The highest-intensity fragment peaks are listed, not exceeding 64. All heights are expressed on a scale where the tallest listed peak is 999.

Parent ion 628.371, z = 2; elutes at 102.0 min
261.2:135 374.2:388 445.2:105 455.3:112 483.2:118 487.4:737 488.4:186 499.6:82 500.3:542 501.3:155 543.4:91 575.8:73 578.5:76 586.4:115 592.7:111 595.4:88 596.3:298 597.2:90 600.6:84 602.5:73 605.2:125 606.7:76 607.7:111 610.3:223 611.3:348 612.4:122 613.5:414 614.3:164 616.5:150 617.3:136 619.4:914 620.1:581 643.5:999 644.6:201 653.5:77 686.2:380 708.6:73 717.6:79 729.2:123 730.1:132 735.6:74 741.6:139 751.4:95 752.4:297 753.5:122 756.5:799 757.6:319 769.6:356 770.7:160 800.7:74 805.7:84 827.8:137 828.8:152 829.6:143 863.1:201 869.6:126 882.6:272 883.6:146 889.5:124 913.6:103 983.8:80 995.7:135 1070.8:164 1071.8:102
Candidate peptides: {"[Carbamidomethyl]-AGSNILGVILNK": "less likely"}
What each peak is: y6 at 643.5 | precursor-H2O++ at 619.4 | y7 at 756.5 | y4 at 487.4 | b5 at 500.3 | b6 at 613.5 | y3 at 374.2 | b8 at 769.6 | y7 13C at 757.6 | b6-NH3 at 596.3 | b8-NH3 at 752.4 | b9 at 882.6 | y6 13C at 644.6 | y4 13C at 488.4 | b6 13C at 614.3 | y10 at 1070.8 | b8 13C at 770.7 | b5 13C at 501.3 | b9 13C at 883.6 | b10 at 995.7 | y2 at 261.2 | y8 at 869.6 | b8-NH3 13C at 753.5 | b5-NH3 at 483.2 | y5 at 586.4 | y10 13C at 1071.8 | b8-H2O at 751.4 | b6-NH3 13C at 597.2 | b6-H2O at 595.4 | y9 at 983.8 | b7-NH3 at 653.5

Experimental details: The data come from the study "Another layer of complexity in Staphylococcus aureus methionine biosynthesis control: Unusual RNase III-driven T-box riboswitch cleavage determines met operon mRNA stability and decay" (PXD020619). The sample under study is from Staphylococcus aureus subsp. aureus str. Newman. Sample conditions: strain: Newman; material: cells; medium: chemically defined medium without methionine; treatment: methionine addition after methionine deprivation; dose: 10 mM methionine; time: 240 min after methionine addition; method: Orbitrap Elite, label-free. Digestion enzyme: trypsin. These are CID spectra. Fragment tolerance: 0.5 m/z.